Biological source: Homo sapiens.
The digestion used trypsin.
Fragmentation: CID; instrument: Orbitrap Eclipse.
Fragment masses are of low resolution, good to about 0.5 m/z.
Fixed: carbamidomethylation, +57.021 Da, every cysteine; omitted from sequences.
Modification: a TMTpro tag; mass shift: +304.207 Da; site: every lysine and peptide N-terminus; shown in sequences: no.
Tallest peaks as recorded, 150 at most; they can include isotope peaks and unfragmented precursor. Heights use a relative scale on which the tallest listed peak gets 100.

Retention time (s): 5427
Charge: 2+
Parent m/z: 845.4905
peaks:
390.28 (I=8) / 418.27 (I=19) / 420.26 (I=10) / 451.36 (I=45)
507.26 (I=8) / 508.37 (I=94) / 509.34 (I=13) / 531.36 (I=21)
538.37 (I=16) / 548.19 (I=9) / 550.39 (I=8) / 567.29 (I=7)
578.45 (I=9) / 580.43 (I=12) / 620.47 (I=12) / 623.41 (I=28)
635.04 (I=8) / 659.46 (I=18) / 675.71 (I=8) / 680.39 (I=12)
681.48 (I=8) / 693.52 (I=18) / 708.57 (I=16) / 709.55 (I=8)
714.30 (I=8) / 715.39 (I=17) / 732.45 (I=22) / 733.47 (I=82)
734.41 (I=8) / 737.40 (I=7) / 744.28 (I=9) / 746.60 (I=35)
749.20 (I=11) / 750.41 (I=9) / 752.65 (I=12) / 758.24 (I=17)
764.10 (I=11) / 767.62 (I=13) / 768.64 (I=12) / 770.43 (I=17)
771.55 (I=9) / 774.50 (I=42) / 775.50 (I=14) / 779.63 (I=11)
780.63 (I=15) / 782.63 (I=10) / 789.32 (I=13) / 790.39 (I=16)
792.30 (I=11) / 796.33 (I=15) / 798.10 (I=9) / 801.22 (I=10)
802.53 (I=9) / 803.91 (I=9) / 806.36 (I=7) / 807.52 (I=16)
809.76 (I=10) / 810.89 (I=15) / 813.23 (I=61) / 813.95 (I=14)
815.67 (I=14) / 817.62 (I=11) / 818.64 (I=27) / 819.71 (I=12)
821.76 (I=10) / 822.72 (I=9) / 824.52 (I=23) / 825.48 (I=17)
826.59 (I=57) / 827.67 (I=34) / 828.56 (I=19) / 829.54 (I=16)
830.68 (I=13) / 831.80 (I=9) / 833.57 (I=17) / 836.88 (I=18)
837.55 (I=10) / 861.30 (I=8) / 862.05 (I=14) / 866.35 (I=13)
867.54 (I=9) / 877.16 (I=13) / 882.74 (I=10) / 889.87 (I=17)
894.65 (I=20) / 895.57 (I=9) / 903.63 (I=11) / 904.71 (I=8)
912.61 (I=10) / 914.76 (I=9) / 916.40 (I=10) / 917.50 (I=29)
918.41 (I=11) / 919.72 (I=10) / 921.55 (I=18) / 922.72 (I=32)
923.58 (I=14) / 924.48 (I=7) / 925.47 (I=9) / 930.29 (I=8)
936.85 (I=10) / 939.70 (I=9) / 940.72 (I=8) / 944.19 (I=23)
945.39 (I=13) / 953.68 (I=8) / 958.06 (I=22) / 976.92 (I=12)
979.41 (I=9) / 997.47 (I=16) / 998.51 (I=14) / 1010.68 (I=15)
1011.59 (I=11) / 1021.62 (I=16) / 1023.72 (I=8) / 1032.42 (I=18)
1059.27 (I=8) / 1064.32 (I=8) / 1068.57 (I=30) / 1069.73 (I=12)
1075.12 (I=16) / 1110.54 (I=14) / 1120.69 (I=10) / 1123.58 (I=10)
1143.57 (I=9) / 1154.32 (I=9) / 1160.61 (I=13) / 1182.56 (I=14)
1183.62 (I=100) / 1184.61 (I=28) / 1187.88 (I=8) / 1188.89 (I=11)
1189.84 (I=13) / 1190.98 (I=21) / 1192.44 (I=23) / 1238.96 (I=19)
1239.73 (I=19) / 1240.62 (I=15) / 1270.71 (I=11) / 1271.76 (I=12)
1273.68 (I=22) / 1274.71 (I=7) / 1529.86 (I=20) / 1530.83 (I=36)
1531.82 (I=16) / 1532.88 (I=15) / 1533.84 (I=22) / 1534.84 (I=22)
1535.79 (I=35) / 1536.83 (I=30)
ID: DFLSVMLEK - 90%
Modifications: only the fixed ones
Chemical formula: C65[13C]14H130N12[15N]4O21S
Calculated monoisotopic mass: 1688.9668 Da
Cleavages seen: 7 of 8
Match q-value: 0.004
Order taken from the database: S4-V5
Peak annotations: b1 at 420.26, y1 at 451.36, b2 at 567.29, y2 at 580.43, b3 at 680.39, y3 at 693.52, y4-H2O at 806.36, y4 at 824.52, b5 at 866.35, b6 at 997.47, y6 at 1010.68, y6+i at 1011.59, b7 at 1110.54, y7 at 1123.58, b8 at 1239.73, b8+i at 1240.62, y8 at 1270.71